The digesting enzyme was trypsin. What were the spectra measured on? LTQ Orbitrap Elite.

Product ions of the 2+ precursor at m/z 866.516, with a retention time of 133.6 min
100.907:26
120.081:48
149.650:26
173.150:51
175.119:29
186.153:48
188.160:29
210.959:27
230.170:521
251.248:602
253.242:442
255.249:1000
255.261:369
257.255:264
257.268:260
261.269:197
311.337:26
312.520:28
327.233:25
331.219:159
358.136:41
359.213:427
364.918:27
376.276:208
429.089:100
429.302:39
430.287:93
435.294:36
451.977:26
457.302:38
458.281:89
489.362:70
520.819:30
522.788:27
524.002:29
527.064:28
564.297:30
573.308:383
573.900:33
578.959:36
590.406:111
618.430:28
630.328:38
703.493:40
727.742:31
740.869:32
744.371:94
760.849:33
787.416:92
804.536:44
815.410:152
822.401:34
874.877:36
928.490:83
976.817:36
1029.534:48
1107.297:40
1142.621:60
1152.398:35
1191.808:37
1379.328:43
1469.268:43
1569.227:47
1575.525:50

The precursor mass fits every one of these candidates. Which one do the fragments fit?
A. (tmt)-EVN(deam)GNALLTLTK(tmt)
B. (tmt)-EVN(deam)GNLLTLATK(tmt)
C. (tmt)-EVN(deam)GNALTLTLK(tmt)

(C)
The counts of b and y ions that match are 11 for A, 6 for B and 14 for C.

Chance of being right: 0.99
Ion assignments:
230.170: whole tag
331.219: a1
358.136: int. N(deam)GNA
359.213: b1
376.276: y1
430.287: a2
458.281: b2
489.362: y2
573.308: b3
590.406: y3
630.328: b4
703.493: y4
744.371: b5
787.416: a6
804.536: y5
815.410: b6
928.490: b7
1029.534: b8
1142.621: b9